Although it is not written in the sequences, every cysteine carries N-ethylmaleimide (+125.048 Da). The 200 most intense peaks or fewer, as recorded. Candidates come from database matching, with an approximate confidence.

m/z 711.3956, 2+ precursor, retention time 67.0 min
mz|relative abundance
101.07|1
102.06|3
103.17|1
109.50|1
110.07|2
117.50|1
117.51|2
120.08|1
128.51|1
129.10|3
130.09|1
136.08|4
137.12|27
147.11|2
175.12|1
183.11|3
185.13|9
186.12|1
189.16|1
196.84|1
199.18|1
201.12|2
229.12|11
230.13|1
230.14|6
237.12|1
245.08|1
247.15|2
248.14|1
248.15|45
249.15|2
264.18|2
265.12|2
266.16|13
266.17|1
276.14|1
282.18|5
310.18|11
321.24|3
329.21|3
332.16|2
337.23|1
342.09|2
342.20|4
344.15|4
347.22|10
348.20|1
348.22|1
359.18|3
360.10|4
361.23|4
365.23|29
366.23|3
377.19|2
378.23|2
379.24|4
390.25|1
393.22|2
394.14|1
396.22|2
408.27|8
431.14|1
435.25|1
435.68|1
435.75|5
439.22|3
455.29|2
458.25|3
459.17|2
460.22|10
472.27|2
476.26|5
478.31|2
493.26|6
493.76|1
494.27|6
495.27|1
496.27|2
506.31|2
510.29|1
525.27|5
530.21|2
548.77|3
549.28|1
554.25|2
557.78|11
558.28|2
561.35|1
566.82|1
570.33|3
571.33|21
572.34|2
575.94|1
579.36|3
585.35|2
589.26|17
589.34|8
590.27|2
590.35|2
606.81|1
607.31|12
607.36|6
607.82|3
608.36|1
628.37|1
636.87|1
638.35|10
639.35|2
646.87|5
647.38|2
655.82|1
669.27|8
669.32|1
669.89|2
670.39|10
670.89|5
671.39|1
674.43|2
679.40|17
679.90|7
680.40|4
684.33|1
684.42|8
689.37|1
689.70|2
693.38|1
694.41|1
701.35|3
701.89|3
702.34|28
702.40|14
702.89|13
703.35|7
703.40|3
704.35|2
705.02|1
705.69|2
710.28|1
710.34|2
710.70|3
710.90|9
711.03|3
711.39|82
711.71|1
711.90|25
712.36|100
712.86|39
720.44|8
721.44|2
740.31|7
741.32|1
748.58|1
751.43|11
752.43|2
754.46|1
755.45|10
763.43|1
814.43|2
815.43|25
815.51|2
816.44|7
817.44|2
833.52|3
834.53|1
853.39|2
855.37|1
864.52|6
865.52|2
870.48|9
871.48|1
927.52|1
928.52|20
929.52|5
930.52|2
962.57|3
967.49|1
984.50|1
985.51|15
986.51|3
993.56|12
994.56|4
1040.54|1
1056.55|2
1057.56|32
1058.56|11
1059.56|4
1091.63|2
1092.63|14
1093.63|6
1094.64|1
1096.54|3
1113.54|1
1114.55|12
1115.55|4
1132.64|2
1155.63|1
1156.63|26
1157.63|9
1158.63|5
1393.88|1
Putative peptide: EK[Label:13C(6)15N(2)]VELILEQM[Oxidation]R[Label:13C(6)15N(4)], probability 99%
Modifications: a heavy SILAC label on K2, oxidation on M10 and a heavy SILAC label on R11; Molecular formula: C48[13C]12H106N10[15N]6O20S; Mass error: +3.6 ppm; Matched intensity: 49%; Cleavages seen: 10 of 10; Taxon: Drosophila melanogaster; Measured neutral mass: 1420.777 Da; Residues the ladder does not order: none
Peak identities:
mz,ion
185.13,y1
332.16,y2
460.22,y3
589.26,y4
815.43,y6
928.52,y7
1057.56,y8
1156.63,y9
646.87,y10^2
266.16,b2
365.23,b3
494.27,b4
607.36,b5
720.44,b6
833.52,b7
962.57,b8
396.22,y3-64
525.27,y4-64
638.35,y5-64
751.43,y6-64
864.52,y7-64
993.56,y8-64
1092.63,y9-64
248.15,b2-18
347.22,b3-18
348.20,b3-17
476.26,b4-18
589.34,b5-18
815.51,b7-18
102.06,a1
337.23,a3
579.36,a5
679.40,p-64^2
711.39,p^2
201.12,int(VE-28)
229.12,int(VE)
342.20,int(VEL)
455.29,int(VELI)
478.31,int(K[Label:13C(6)15N(2)]VEL)
101.07,immonium Q
249.15,b2-18 isotope
348.22,b3-18 isotope
366.23,b3 isotope
495.27,b4 isotope
590.27,y4 isotope
590.35,b5-18 isotope
608.36,b5 isotope
639.35,y5-64 isotope
647.38,y10^2 isotope
679.90,p-64^2 isotope
680.40,p-64^2 2nd isotope
711.90,p^2 isotope
721.44,b6 isotope
752.43,y6-64 isotope
816.44,y6 isotope
817.44,y6 2nd isotope
834.53,b7 isotope
865.52,y7-64 isotope
929.52,y7 isotope
930.52,y7 2nd isotope
994.56,y8-64 isotope
1058.56,y8 isotope
1059.56,y8 2nd isotope
1093.63,y9-64 isotope
1094.64,y9-64 2nd isotope
1157.63,y9 isotope
1158.63,y9 2nd isotope

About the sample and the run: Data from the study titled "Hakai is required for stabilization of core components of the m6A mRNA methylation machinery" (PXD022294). The material is from Drosophila melanogaster. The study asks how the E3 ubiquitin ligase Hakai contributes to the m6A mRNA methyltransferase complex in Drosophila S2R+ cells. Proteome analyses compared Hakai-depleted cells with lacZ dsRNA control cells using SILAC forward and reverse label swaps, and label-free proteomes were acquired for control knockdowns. Sample details: strain: S2R+; material: cells; silac mix: Hakai knockdown (heavy) vs lacZ control knockdown (light), forward. enzyme=trypsin. The instrument was Q Exactive Plus, and the fragmentation method was HCD.